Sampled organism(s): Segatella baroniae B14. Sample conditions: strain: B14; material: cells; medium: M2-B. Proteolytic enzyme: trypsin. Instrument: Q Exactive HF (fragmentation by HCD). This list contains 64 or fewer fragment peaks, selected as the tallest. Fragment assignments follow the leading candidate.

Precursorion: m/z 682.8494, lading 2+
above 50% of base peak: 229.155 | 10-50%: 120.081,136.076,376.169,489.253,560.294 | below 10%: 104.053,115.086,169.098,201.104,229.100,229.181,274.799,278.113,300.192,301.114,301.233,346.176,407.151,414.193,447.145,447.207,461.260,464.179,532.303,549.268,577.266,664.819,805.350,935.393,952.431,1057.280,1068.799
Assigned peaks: 229.155 (y2), 300.192 (y3), 278.113 (b2), 407.151 (b3), 464.179 (b4), 577.266 (b5), 805.350 (b7), 952.431 (b8), 447.145 (b4-NH3), 935.393 (b8-NH3), 549.268 (a5), 169.098 (internal-AP), 229.100 (internal-PM), 301.114 (internal-NEG), 376.169 (internal-PMF), 489.253 (internal-LPMF), 560.294 (internal-PMFIA), 104.053 (immonium M), 120.081 (immonium F), 136.076 (immonium Y)
Peptide: YNEGLPMFIAPL 0.99
Monoisotopic mass: 1363.6846 Da
Precursor error: -0.3 ppm
Bond coverage: 8 of 11
From protein: Outer membrane protein transport protein (Ompp1/fadl/todx) (PBR_1255, D8DTK4)
Residues: 113-124
Neutral mass: 1363.684 Da
Order taken from the database: Y1-N2, P6-M7, P11-L12